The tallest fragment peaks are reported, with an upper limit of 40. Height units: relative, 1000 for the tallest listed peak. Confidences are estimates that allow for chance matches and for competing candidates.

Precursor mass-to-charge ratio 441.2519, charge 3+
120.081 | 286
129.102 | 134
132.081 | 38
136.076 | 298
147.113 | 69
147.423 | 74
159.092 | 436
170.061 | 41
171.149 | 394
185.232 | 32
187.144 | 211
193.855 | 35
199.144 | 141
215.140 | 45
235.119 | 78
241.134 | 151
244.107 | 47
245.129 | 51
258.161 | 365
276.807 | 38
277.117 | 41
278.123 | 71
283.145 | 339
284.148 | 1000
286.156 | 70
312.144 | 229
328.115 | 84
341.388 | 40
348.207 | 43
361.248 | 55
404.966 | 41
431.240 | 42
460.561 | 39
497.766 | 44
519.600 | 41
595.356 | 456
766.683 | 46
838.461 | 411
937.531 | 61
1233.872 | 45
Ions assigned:
147.113: y1 +K
361.248: y3 +LT
595.356: y5 +PH
838.461: y7 +GW
937.531: y8 +V
199.144: b2 +VV
129.102: y1-H2O
171.149: a2
159.092: imm W
Suggested sequence: VVWVGWPHLTK
How sure: high, 99%
Not ruled out: nothing close
Modifications: none | Share of listed intensity explained: 35% | Bond coverage: 6 of 10 | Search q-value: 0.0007 | Observed mass: 1320.734 Da

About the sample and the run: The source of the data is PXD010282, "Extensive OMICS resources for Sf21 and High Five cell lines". The study's record names Spodoptera frugiperda and Trichoplusia ni. Recorded for this sample: strain: High Five; material: cells; extract: tryptic peptides, high pH reversed-phase prefractionated; method: MaxQuant Andromeda peak list, HCD FTMS. The peptides come from proteins digested with trypsin. Fragment peaks have been charge-reduced to 1+ wherever their charge could be determined.